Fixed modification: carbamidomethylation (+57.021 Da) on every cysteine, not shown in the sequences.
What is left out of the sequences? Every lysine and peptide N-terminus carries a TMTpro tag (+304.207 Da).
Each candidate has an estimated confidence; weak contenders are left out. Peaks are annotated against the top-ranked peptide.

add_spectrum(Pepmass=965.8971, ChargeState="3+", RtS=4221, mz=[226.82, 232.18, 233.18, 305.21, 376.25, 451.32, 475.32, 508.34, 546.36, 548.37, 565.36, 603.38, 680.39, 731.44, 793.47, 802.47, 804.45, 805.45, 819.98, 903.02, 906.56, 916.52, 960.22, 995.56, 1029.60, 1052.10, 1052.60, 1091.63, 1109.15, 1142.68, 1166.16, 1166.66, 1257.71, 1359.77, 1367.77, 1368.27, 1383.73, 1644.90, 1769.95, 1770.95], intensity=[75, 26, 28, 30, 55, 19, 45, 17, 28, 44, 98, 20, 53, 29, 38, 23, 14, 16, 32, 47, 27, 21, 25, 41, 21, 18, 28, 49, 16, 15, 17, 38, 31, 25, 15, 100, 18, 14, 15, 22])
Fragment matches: 565.36 [y3] | 376.25 [b1] | 680.39 [y4] | 1091.63 [y8] | 903.02 [b12++] | 475.32 [b2] | 995.56 [b14++] | 1166.66 [y17-H2O++] | 793.47 [y5] | 819.98 [y10++] | 1257.71 [b10] | 305.21 [tag ion] | 731.44 [b5] | 1052.60 [b15++ M+1] | 546.36 [b3] | 906.56 [y6] | 960.22 [precursor-NH3+++] | 802.47 [b6] | 916.52 [b7] | 1029.60 [b8] | 603.38 [b4] | 451.32 [y1] | 1052.10 [b15++] | 508.34 [y2] | 1166.16 [b17++] | 1142.68 [b9]
Candidates, best first:
#1 AVAGQANLLDKDGQIIDGGK	firm
Modified residues: only the fixed ones
Molecular formula: C108[13C]21H218N28[15N]6O39
Mass error: +1.6 ppm
Intensity explained: 67%
Cleavages seen: 17 of 19
Precursor neutral mass: 2894.669 Da
Order taken from the database: K11-D12, G13-Q14

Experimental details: enzyme=trypsin. The measurements were made on Orbitrap Fusion Lumos.